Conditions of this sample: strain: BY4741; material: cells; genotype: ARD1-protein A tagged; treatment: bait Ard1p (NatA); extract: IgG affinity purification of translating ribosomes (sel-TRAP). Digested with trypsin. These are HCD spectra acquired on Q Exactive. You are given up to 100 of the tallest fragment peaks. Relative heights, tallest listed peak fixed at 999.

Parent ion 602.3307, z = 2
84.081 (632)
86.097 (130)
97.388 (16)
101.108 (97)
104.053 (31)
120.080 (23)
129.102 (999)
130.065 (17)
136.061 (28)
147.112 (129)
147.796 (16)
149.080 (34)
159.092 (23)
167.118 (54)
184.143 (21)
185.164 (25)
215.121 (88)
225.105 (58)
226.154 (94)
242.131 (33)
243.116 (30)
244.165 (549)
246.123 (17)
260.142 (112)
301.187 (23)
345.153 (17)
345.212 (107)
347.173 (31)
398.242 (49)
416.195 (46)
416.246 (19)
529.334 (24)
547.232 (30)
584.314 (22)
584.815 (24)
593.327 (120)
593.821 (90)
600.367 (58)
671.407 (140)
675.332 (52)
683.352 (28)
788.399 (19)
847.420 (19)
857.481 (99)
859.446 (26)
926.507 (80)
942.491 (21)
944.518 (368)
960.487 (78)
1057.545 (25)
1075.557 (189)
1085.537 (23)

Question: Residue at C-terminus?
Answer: The residue is lysine (K).

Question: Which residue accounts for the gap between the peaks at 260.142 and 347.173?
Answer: Gap of 87.031 observed, consistent with residue mass 87.032 for serine (S).

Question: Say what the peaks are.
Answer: 84.08 = imm(K-NH3); 86.10 = imm(L/I); 101.11 = a1+; 104.05 = imm(M); 129.10 = y1-H2O+; 147.11 = y1+; 159.09 = imm(W); 226.15 = y2-H2O+; 242.13 = b2-H2O+; 243.12 = b2-NH3+; 244.17 = y2+; 260.14 = b2+; 345.15 = internal-SWA; 345.21 = y3+; 347.17 = b3+; 398.24 = y4-H2O+; 416.25 = y4+; 529.33 = y5+; 593.33 = p-H2O++; 593.82 = p-NH3++; 600.37 = y6+; 671.41 = y7+; 675.33 = b6+; 788.40 = b7+; 857.48 = y8+; 859.45 = b8+; 926.51 = y9-H2O+; 942.49 = b9-H2O+; 944.52 = y9+; 960.49 = b9+; 1057.55 = b10+; 1075.56 = y10+

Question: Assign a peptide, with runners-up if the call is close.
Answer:
#1 KMSWAAIATPK	firm, 99%

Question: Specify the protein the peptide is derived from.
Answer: RNA polymerase II degradation factor 1 (DEF1, P35732), residues 241 to 251.

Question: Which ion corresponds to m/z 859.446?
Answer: m/z 859.446 is assigned as b8+, that is, the first 8 residues (KMSWAAIA), charge 1+.

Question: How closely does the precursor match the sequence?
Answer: m/z calculated: 602.3314. Resulting error: -1.1 ppm.

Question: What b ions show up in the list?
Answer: b2, b3, b6, b7, b8, b9 and b10.